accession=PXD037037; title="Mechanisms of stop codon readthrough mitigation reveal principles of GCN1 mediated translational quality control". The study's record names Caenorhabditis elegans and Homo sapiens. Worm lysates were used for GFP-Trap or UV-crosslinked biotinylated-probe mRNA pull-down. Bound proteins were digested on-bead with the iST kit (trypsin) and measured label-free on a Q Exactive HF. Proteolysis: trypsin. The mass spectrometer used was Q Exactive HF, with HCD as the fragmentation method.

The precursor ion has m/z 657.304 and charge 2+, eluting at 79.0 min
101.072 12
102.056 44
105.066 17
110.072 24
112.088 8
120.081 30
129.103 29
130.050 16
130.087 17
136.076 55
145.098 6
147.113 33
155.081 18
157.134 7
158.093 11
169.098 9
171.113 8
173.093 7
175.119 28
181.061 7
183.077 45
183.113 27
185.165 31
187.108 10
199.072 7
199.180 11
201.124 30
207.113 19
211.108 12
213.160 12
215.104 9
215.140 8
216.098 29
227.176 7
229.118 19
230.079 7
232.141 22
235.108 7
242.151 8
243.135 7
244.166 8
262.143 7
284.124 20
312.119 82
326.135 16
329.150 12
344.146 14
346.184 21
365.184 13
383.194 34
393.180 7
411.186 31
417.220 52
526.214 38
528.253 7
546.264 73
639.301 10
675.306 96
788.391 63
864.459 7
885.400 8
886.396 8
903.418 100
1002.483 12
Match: [Gln->pyro-Glu]-QAEVDLEEANGR - very strong, 99%
PTMs: cyclisation to pyroglutamate on the N-terminus
Monoisotopic mass: 1312.5895 Da
Explained intensity: 68%
Bonds covered: 10 of 11
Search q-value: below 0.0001
Protein: Paramyosin (unc-15, P10567)
Location: 629-640
Taxon: Caenorhabditis elegans
Measured neutral mass: 1312.593 Da
Order not shown by the fragments: Q1-A2
Peaks accounted for: 101.072 [imm. Q] | 102.056 [imm. E] | 112.088 [imm. R-NH3] | 155.081 [a_2+] | 158.093 [y_1-NH3+] | 175.119 [y_1+] | 183.077 [b_2+] | 187.108 [int(VD-CO)] | 201.124 [int(EV-CO)] | 211.108 [int(EV-H2O)] | 215.104 [int(VD)] | 215.140 [int(LE-CO)] | 229.118 [int(EV)] | 232.141 [y_2+] | 243.135 [int(LE)] | 284.124 [a_3+] | 312.119 [b_3+] | 326.135 [int(EVD-H2O)] | 329.150 [y_6-H2O++] | 344.146 [int(EVD)] | 346.184 [y_3+] | 383.194 [a_4+] | 393.180 [b_4-H2O+] | 411.186 [b_4+] | 417.220 [y_4+] | 526.214 [b_5+] | 528.253 [y_5-H2O+] | 546.264 [y_5+] | 639.301 [b_6+] | 675.306 [y_6+] | 788.391 [y_7+] | 885.400 [y_8-H2O+] | 886.396 [y_8-NH3+] | 903.418 [y_8+] | 1002.483 [y_9+]